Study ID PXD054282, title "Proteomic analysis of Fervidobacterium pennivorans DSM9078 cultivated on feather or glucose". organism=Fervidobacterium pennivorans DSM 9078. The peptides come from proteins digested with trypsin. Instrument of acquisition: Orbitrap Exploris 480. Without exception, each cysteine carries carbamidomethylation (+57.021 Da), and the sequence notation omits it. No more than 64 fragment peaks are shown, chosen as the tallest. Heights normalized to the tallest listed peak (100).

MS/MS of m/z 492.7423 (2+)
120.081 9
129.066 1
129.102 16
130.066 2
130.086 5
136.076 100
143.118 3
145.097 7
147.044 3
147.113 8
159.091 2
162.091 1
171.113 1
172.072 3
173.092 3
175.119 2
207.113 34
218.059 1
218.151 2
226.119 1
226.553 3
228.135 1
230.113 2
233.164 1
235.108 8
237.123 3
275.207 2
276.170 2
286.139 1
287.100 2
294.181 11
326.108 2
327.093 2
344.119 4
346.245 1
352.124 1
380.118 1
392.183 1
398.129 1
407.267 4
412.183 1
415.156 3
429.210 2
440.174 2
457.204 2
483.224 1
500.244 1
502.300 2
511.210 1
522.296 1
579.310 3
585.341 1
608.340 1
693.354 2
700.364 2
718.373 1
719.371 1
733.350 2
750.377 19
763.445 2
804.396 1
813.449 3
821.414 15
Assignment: YAGNGDIFK
Confidence: 0.99
Mods: none
Molecular formula: C45H65N11O14
Calculated mass: 983.4712 Da
Mass error: -1.2 ppm
Share of listed intensity explained: 77%
Backbone bonds with an ion: 8 of 8
Protein match: Fructose-1,6-bisphosphate aldolase, class II (Ferpe_0489, H9UAT4)
Location: 55-63
Protein's organism: Fervidobacterium pennivorans
Explained peaks: 120.081 F immonium | 129.066 int(AG) | 129.102 y1-H2O | 130.086 y1-NH3 | 136.076 Y immonium | 147.113 y1 | 172.072 int(GN) | 207.113 a2 | 235.108 b2 | 276.170 y2-H2O | 286.139 int(GDI) | 287.100 int(NGD) | 294.181 y2 | 344.119 int(GNGD) | 407.267 y3 | 522.296 y4 | 579.310 y5 | 693.354 y6 | 733.350 y7-NH3 | 750.377 y7 | 821.414 y8